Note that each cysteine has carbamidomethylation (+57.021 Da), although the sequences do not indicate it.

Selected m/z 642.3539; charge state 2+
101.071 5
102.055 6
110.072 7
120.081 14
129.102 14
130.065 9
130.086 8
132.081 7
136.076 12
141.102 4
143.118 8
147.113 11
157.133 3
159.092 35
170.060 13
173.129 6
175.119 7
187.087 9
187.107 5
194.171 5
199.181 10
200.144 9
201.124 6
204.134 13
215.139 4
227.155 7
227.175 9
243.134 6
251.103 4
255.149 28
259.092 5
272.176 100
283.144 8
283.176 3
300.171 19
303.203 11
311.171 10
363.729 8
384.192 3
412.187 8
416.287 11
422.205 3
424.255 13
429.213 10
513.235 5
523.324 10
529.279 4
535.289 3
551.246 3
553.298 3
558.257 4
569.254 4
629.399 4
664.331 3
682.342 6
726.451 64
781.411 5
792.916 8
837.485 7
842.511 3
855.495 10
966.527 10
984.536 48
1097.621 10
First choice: WIEEPGGVIVGK [99%]
Modifications: none
Explained intensity: 64%
Backbone bonds with an ion: 9 of 11
Protein match: V-set and immunoglobulin domain-containing protein 10 (VSIG10, Q8N0Z9)
Stretches of unproven order: G6-V8
Peak annotations:
y1 147.113
y2 204.134
y3 303.203
y4 416.287
y7 629.399
y8 726.451
y8++ 363.729
y9 855.495
y10 984.536
y11 1097.621
b2 300.171
b3 429.213
b4 558.257
y1-H2O 129.102
y1-NH3 130.086
y2-NH3 187.107
y9-H2O 837.485
y10-H2O 966.527
a2 272.176
internal-IE-CO 215.139
internal-IE 243.134
internal-EE 259.092
internal-PGGV 311.171
internal-PGGVI 424.255
internal-PGGVIV 523.324
imm(E) 102.055
imm(W) 159.092

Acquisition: Derived from Homo sapiens. Ions fragmented via HCD.